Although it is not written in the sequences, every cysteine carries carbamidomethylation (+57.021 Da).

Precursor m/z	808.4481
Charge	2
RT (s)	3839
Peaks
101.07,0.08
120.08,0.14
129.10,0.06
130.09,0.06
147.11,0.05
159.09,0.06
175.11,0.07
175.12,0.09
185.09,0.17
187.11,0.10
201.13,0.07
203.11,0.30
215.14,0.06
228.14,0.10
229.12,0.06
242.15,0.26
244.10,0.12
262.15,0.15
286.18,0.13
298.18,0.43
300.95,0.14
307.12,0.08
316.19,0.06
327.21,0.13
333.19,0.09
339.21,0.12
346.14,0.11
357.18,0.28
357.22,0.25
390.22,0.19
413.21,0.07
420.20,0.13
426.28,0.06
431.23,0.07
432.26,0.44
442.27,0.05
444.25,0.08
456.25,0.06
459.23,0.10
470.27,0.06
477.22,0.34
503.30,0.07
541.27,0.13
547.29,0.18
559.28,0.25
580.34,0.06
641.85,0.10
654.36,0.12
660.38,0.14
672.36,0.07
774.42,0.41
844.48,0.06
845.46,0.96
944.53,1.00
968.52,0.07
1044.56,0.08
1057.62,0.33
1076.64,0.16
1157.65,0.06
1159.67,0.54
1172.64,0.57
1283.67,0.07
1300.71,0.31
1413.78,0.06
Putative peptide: TTIQDIVANLDGLSR (0.99)
Modifications: none
Calculated monoisotopic mass: 1614.8577 Da
Mass error: +14.8 ppm
Backbone bonds with an ion: 12 of 14
Measured neutral mass: 1614.882 Da
Residues whose order the peaks leave open: G12-L13
Assignments:
* 101.07 = imm(Q)
* 175.11 = a2+
* 175.12 = y1+
* 185.09 = b2-H2O+
* 201.13 = int LS
* 203.11 = b2+
* 215.14 = int TI
* 228.14 = int NL
* 229.12 = int DI
* 242.15 = int IQ
* 244.10 = int QD
* 262.15 = y2+
* 298.18 = b3-H2O+
* 316.19 = b3+
* 357.18 = int IQD
* 432.26 = y4+
* 444.25 = b4+
* 456.25 = int QDIV
* 470.27 = int IQDI
* 541.27 = b5-H2O+
* 547.29 = y5+
* 559.28 = b5+
* 641.85 = y12-H2O++
* 654.36 = b6-H2O+
* 660.38 = y6+
* 774.42 = y7+
* 845.46 = y8+
* 944.53 = y9+
* 1057.62 = y10+
* 1172.64 = y11+
* 1283.67 = y12-NH3+
* 1300.71 = y12+
* 1413.78 = y13+

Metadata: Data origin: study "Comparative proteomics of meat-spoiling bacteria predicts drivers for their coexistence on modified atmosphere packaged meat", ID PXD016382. Recorded for this sample: material: bacterial cells; medium: meat simulation medium; time: exponential growth phase. Proteins were proteolysed with trypsin. Data were collected with HCD fragmentation on Q Exactive HF-X.